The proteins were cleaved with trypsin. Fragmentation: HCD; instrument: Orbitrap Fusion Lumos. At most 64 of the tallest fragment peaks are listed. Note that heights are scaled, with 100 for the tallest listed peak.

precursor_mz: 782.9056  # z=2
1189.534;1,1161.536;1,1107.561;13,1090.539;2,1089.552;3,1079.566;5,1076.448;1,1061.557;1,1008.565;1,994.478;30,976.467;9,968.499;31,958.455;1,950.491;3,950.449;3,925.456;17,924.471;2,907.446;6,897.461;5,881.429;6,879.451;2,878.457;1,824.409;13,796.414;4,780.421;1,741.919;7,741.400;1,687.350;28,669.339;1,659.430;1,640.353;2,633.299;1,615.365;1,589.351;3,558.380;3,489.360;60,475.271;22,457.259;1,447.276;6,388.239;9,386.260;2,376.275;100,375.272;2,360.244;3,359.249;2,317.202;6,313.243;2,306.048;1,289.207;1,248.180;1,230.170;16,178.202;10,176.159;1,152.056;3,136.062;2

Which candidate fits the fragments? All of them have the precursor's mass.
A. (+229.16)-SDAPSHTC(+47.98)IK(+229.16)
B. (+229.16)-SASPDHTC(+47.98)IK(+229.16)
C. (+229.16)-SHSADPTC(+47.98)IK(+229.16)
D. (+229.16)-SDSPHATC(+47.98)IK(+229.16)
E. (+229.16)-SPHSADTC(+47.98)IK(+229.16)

B

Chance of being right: 90%
Peak labels: 230.170 cleaved tag | 289.207 a1 | 317.202 b1 | 359.249 y1-NH3 | 360.244 a2 | 376.275 y1 | 388.239 b2 | 447.276 a3 | 457.259 b3-H2O | 475.271 b3 | 489.360 y2 | 640.353 y3 | 669.339 b5-H2O | 687.350 b5 | 741.400 y4 | 796.414 a6 | 824.409 b6 | 878.457 y5 | 897.461 a7 | 907.446 b7-H2O | 925.456 b7 | 976.467 y6-NH3 | 1076.448 b8 | 1090.539 y7 | 1161.536 a9 | 1189.534 b9